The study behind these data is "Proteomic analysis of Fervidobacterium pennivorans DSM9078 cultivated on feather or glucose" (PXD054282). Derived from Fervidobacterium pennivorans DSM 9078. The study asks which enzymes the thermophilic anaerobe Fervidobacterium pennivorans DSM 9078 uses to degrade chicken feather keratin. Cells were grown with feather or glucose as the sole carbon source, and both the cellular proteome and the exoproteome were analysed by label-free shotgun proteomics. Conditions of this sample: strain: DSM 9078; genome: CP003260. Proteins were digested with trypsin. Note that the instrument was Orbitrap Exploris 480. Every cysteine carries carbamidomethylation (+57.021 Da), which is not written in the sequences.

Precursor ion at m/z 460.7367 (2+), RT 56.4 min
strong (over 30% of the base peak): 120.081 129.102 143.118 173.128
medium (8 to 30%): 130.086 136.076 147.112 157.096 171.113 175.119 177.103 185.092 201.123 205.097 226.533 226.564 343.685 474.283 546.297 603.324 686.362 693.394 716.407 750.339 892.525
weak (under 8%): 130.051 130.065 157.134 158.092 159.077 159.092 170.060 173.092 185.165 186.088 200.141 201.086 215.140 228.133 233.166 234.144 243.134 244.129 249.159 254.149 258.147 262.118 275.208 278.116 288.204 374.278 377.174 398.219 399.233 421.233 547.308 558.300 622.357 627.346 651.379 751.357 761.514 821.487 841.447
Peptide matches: {"GIM[Oxidation]EWIR": "98%"}
Modified residues: oxidation on M3 | Formula: C41H65N11O11S | Protein: Flagellin (Ferpe_1847, H9UEF4) | Position in protein: 234-240 | Taxon: Fervidobacterium pennivorans
Fragment ions: 143.12: a2, 158.09: y1-NH3, 159.09: imm(W), 171.11: b2, 175.12: y1, 254.15: b3-CH4SO, 288.20: y2, 474.28: y3, 603.32: y4, 686.36: y5-CH4SO
Likely interfering peptide: GVSLEAAVNYVKK, 3+, precursor 459.93. Ions: 147.11: y1, 157.10: b2, 244.13: b3, 275.21: y2, 374.28: y3, 651.38: y5, 821.49: y7, 892.53: y8